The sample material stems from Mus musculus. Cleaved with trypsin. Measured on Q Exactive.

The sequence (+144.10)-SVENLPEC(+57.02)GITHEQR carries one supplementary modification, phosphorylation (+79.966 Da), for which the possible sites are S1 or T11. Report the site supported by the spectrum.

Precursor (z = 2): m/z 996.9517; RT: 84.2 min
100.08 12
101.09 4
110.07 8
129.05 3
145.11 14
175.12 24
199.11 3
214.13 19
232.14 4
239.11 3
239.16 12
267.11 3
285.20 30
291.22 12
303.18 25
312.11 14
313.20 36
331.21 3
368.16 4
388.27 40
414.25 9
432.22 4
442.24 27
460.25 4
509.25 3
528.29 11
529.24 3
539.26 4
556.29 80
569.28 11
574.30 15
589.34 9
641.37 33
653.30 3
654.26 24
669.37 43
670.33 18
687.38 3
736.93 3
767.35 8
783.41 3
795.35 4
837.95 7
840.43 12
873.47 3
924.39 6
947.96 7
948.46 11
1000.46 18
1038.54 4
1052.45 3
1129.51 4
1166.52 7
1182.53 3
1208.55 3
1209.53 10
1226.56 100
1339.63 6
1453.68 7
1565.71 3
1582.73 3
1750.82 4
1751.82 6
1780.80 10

The site is S1: (+144.10)-S(+79.97)VENLPEC(+57.02)GITHEQR. S1 accounts for b_4 at 654.26, y_5 at 670.33 and y_10 at 1226.56, which T11 cannot do.

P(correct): 0.99
Annotation: 175.12 = y_1 | 303.18 = y_2 | 432.22 = y_3 | 569.28 = y_4 | 670.33 = y_5 | 783.41 = y_6 | 840.43 = y_7 | 1000.46 = y_8 | 1129.51 = y_9 | 1226.56 = y_10 | 1339.63 = y_11 | 1453.68 = y_12 | 1582.73 = y_13 | 312.11 = b_1 | 654.26 = b_4 | 767.35 = b_5 | 653.30 = y_5-17 | 1208.55 = y_10-18 | 1209.53 = y_10-17 | 1565.71 = y_13-17 | 313.20 = b_2-98 | 442.24 = b_3-98 | 556.29 = b_4-98 | 669.37 = b_5-98 | 947.96 = p-98(2+) | 239.11 = internal-TH | 267.11 = internal-HE | 368.16 = internal-THE | 110.07 = imm. H | 145.11 = cleaved tag | 948.46 = p-98(2+) 13C